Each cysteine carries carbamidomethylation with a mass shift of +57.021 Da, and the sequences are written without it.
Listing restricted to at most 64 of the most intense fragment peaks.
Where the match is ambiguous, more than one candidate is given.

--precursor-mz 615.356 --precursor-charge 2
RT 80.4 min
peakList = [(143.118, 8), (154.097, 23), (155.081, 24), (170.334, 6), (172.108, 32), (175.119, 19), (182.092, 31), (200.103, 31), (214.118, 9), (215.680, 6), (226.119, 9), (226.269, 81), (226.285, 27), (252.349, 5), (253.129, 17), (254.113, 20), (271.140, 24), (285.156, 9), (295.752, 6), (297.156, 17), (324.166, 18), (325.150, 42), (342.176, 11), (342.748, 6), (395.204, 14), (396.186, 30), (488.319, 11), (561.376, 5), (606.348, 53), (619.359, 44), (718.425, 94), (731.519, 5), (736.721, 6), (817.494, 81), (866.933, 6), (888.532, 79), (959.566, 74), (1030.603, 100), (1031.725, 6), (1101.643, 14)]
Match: QAAAAVVMTLVR
Confidence: 0.99
Modifications: none
Molecular formula: C53H96N16O15S
Explained intensity: 78%
Observed mass: 1228.697 Da
Order not fixed by the main ion series: T9-V11
Marked peaks: y1 175.12; y4 488.32; y5 619.36; y6 718.43; y7 817.49; y8 888.53; y9 959.57; y10 1030.60; y11 1101.64; b2 200.10; b3 271.14; b4 342.18; b2-H2O 182.09; b3-H2O 253.13; b3-NH3 254.11; b4-H2O 324.17; b4-NH3 325.15; b5-H2O 395.20; b5-NH3 396.19; a2 172.11; parent-H2O^2+ 606.35; int AAA 214.12; int AAAA 285.16

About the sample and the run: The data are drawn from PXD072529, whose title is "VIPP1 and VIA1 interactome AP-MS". Species listed for the study: Synechocystis sp. PCC 6803 and Chlamydomonas reinhardtii. Recorded for this sample: extract: co-immunoprecipitation eluate, in-gel trypsin digest. The enzyme used for digestion was trypsin. Fragmentation technique: HCD.